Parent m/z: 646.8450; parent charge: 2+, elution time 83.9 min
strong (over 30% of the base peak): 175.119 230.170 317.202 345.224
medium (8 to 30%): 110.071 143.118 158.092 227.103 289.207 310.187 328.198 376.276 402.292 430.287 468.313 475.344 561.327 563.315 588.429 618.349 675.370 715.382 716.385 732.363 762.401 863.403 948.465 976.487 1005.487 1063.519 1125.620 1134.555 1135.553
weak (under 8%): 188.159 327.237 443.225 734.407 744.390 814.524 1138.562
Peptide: [TMT6plex]-SIMGGSADGLR 99%
Modified residues: a TMT 6/10/11-plex tag on the N-terminus
Precursor mass error: -0.2 ppm
Explained intensity: 68%
Assigned peaks: y1-NH3 at 158.092, y1 at 175.119, intact tag at 230.170, a1 at 289.207, b1 at 317.202, y3-NH3 at 328.198, y3 at 345.224, a2 at 402.292, b2 at 430.287, y4-NH3 at 443.225, b3 at 561.327, b4 at 618.349, b5 at 675.370, y8 at 732.363, a6 at 734.407, b6-H2O at 744.390, b6 at 762.401, y9 at 863.403, b8 at 948.465, y10 at 976.487, b9 at 1005.487

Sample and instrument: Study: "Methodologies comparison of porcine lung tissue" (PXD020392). The sample was obtained from Sus scrofa domesticus. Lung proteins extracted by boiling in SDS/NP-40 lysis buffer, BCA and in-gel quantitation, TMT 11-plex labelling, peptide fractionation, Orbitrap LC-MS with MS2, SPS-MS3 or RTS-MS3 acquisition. The digesting enzyme was trypsin. Setup: Orbitrap Fusion Lumos, HCD.